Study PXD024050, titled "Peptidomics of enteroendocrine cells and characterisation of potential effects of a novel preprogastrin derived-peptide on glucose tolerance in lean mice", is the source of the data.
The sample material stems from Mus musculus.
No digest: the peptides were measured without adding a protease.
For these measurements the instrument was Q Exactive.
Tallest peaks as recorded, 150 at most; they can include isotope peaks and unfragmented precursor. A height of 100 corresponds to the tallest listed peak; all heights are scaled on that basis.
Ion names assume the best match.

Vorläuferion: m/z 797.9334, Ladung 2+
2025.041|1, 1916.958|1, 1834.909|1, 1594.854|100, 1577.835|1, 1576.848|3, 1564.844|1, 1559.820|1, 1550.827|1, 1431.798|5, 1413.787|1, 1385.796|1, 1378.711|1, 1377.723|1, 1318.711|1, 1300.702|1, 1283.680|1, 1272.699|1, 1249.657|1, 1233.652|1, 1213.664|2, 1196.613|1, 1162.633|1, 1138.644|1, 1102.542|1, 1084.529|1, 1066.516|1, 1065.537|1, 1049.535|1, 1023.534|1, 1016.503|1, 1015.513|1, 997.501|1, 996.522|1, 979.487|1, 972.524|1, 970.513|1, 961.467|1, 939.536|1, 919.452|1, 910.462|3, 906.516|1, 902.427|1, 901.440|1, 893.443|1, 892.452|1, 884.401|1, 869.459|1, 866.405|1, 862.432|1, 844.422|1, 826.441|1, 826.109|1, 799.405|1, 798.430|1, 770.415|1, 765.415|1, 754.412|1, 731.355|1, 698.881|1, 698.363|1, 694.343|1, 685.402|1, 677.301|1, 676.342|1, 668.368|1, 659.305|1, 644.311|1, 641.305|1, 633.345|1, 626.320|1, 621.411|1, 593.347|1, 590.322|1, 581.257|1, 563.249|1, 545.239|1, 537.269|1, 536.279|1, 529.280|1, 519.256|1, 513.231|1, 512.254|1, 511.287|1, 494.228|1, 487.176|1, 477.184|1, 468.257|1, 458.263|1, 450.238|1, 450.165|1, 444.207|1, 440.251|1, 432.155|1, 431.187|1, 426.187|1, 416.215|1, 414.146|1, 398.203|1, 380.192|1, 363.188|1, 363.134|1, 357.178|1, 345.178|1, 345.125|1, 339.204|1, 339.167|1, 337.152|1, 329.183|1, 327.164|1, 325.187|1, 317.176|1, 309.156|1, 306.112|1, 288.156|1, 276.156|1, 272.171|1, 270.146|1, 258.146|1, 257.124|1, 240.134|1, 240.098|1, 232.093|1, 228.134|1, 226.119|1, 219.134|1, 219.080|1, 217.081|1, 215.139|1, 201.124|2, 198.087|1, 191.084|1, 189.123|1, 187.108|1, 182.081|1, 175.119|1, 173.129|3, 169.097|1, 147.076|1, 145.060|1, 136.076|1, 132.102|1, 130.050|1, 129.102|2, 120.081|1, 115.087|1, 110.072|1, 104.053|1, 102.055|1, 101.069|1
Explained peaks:
182.08  y1 +Y
910.46  y8
590.32  y10^2+ +LR
754.41  y14^2+
201.12  b2 +SL
258.15  b3 +G
345.18  b4 +S
416.22  b5 +A
685.40  b7 +LR
970.51  b10 +PST
529.28  b11^2+ +S
1213.66  b12 +R
1300.70  b13 +S
1413.79  b14 +L
892.45  y8-18
893.44  y8-17
1049.54  y9-17
1162.63  y10-17
1233.65  y11-17
1377.72  y13-17
240.13  b3-18
327.16  b4-18
398.20  b5-18
511.29  b6-18
668.37  b7-17
765.42  b8-17
1283.68  b13-17
698.88  b14-17^2+
173.13  a2
1272.70  a13
1594.85  precursor
136.08  Y immonium
Proposed sequence: SLGSALRPSTSRSLY
Reliability: 0.90
Modifications: none
Calculated monoisotopic mass: 1593.8475 Da
Precursor error: +3.0 ppm
Share of listed intensity explained: 72%
Backbone bonds with an ion: 11 of 14
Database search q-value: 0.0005
Taxon: Mus musculus
Observed mass: 1593.852 Da